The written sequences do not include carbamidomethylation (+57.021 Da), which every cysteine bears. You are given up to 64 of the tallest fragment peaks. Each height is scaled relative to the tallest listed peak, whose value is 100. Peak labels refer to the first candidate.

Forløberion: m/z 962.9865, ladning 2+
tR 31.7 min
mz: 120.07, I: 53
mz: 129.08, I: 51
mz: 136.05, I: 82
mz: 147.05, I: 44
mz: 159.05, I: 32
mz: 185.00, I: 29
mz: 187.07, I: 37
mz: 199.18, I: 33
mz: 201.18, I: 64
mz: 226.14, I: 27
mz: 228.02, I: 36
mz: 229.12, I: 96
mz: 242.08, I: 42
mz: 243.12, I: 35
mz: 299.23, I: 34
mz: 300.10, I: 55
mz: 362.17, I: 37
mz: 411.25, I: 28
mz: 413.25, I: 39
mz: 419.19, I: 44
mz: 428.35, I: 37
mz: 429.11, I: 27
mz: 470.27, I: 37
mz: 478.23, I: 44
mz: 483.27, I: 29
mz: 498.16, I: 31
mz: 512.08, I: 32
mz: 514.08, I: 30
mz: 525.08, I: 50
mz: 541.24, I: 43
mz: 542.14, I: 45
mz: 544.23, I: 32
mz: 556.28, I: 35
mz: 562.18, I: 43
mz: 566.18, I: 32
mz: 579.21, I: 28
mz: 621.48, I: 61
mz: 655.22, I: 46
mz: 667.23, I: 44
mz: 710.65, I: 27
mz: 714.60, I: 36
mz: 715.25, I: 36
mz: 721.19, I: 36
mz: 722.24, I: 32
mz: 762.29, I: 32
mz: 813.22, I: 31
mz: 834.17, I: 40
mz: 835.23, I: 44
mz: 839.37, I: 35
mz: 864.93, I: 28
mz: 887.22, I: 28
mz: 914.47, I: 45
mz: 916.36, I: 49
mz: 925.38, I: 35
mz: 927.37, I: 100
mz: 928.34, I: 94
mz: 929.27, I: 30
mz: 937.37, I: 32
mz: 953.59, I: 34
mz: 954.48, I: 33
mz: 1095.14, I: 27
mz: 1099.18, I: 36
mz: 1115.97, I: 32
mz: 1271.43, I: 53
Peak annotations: F immonium at 120.07; Y immonium at 136.05; y1 at 147.05; a2 at 159.05; b2 at 187.07; y2-H2O at 242.08; b3 at 300.10; b4-NH3 at 411.25; y4 at 478.23; a5 at 514.08; b5 at 542.14; b6 at 655.22; y6 at 721.19
Peptide candidates:
  DAIQNLN(deam)GYTLNEFAIK: 75%
  DAIQNLNGYTLN(deam)EFAIK: 15%
Protein: RNA-binding protein lark (lark, Q94901) | Residues: 55-71 | Species: Drosophila melanogaster

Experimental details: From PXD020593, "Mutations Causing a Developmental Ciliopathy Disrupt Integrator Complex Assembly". Species listed for the study: Drosophila melanogaster and Homo sapiens. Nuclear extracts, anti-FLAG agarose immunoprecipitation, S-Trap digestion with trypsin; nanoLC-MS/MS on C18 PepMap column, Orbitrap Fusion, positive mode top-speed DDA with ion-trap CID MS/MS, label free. Conditions of this sample: strain: S2. The protease used was trypsin. MS/MS acquired on Orbitrap Fusion. Fragment m/z values are accurate only to about 0.5.